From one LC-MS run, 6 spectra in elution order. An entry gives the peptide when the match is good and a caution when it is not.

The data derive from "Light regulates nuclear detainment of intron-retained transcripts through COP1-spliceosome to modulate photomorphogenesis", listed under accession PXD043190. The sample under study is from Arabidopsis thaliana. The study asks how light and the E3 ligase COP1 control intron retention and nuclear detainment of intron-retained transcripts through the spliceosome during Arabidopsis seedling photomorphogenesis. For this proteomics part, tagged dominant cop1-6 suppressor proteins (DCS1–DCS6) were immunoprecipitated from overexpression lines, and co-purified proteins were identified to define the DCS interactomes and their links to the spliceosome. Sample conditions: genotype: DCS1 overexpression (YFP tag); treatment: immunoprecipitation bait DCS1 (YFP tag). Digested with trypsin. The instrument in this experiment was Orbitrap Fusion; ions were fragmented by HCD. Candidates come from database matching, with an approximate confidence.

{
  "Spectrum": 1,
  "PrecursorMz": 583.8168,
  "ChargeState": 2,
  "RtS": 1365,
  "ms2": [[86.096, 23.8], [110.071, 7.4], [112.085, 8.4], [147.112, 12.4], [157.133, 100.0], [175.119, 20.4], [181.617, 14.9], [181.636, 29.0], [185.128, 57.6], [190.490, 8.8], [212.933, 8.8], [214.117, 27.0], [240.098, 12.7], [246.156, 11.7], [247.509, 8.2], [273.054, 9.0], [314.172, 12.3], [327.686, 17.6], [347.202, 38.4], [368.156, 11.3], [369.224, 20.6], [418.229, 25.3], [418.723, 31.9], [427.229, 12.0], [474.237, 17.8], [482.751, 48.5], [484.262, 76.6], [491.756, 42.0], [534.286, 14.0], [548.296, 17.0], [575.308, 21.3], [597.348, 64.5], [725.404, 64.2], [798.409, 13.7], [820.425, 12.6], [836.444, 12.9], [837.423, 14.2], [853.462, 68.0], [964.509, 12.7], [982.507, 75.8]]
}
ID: ALEQQLHTAR [0.99]
Assignments: 86.10 [Imm-L/I]; 110.07 [Imm-H]; 112.09 [Imm-R-NH3]; 157.13 [a2]; 175.12 [y1]; 185.13 [b2]; 246.16 [y2]; 314.17 [b3]; 347.20 [y3]; 418.23 [y7-H2O^2+]; 418.72 [y7-NH3^2+]; 427.23 [y7^2+]; 482.75 [y8-H2O^2+]; 484.26 [y4]; 491.76 [y8^2+]; 548.30 [y9^2+]; 575.31 [p-NH3^2+]; 597.35 [y5]; 725.40 [y6]; 820.43 [b7]; 836.44 [y7-NH3]; 853.46 [y7]; 964.51 [y8-H2O]; 982.51 [y8]

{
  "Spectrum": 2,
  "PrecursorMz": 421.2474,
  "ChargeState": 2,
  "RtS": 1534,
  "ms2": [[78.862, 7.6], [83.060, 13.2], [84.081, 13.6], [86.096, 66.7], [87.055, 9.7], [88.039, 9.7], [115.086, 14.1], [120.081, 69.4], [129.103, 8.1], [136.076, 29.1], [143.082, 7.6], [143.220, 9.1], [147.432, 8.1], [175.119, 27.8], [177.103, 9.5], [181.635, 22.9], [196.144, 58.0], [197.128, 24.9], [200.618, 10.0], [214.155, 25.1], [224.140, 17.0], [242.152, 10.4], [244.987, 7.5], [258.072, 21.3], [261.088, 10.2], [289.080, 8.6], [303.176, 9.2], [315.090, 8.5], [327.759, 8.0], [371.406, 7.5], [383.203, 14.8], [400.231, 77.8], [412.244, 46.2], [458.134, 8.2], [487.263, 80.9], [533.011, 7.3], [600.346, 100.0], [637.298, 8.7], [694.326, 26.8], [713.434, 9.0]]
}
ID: QLLSPQR [0.99]
Assignments: 86.10 [Imm-L/I]; 175.12 [y1]; 214.16 [a2]; 224.14 [b2-H2O]; 242.15 [b2]; 303.18 [y2]; 383.20 [y3-NH3]; 400.23 [y3]; 412.24 [p-H2O^2+]; 487.26 [y4]; 600.35 [y5]; 713.43 [y6]

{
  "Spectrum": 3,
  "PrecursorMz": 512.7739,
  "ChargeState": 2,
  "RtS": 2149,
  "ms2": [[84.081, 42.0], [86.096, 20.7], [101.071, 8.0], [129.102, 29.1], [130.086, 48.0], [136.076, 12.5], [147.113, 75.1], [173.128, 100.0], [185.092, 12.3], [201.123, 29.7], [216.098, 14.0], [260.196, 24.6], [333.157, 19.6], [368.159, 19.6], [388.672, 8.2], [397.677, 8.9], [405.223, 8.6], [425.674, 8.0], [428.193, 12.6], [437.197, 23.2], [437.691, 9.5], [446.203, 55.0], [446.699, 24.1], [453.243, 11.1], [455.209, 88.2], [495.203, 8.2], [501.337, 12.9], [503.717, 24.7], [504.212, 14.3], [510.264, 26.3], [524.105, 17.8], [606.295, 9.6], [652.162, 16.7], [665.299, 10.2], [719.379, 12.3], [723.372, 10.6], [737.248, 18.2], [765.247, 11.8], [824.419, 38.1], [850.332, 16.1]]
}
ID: TVTNVGPHIS [0.80]
Assignments: 86.10 [Imm-L/I]; 173.13 [a2]; 201.12 [b2]; 405.22 [int(GPHI)]; 453.24 [y4]; 510.26 [y5]; 723.37 [y7]; 824.42 [y8]

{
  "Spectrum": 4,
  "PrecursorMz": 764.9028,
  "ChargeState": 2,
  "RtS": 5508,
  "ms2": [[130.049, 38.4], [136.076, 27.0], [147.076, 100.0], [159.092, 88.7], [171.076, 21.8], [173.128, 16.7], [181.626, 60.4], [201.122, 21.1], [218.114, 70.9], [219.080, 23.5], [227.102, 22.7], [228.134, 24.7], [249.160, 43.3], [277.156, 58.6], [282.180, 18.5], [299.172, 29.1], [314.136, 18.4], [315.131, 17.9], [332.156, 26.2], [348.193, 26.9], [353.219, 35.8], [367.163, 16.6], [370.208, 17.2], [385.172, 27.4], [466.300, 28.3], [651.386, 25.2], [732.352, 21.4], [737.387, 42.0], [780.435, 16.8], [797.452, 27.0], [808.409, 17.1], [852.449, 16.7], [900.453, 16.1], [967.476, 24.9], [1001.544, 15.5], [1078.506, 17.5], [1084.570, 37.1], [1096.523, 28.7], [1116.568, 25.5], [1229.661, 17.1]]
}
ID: LYAPESAPALALNAQ [0.99]
Assignments: 130.05 [y1-NH3]; 136.08 [Imm-Y]; 147.08 [y1]; 218.11 [y2]; 227.10 [int(PE)]; 228.13 [int(LN)]; 249.16 [a2]; 277.16 [b2]; 282.18 [int(PAL)]; 299.17 [int(ALN)]; 314.14 [int(PES)]; 315.13 [y3-NH3]; 332.16 [y3]; 348.19 [b3]; 353.22 [int(APAL)]; 370.21 [int(ALNA)]; 385.17 [int(APES)]; 466.30 [int(PALAL)]; 732.35 [b7]; 780.44 [y8-NH3]; 797.45 [y8]; 900.45 [b9]; 1084.57 [b11]

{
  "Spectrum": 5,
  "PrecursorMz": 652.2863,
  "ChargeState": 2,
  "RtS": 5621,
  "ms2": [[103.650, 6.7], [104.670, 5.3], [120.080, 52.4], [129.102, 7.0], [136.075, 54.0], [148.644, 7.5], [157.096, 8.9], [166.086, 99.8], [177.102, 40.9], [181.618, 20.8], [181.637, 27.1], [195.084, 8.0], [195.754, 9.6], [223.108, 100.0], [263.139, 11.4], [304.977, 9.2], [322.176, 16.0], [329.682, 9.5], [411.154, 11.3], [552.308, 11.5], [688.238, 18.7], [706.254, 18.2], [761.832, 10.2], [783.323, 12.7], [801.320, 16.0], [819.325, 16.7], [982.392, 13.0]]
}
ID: EDTTGSDLYVGF [0.90]
Assignments: 120.08 [Imm-F]; 129.10 [int(VG-CO)]; 136.08 [Imm-Y]; 157.10 [int(VG)]; 166.09 [y1]; 223.11 [y2]; 263.14 [int(YV)]; 322.18 [y3]; 688.24 [b7-H2O]; 706.25 [b7]; 801.32 [b8-H2O]; 982.39 [b9]

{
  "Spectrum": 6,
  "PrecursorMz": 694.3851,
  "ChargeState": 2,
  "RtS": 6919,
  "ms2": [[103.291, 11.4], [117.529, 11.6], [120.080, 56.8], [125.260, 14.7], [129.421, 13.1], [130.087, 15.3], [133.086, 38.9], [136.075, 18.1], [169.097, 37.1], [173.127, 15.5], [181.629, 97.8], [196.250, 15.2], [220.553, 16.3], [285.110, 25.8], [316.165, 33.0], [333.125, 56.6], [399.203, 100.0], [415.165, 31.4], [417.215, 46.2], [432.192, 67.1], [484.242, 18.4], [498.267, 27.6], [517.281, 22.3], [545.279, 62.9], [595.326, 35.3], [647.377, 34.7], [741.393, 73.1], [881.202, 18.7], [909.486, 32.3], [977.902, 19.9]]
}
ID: ANM(ox)VLPVPAFTVL [0.85]
Assignments: 120.08 [Imm-F]; 316.17 [int(PAF)]; 333.13 [b3]; 415.17 [b4-NH3]; 417.22 [int(PAFT)]; 432.19 [b4]; 517.28 [a5]; 545.28 [b5]; 647.38 [y6]; 741.39 [b7]; 909.49 [b9]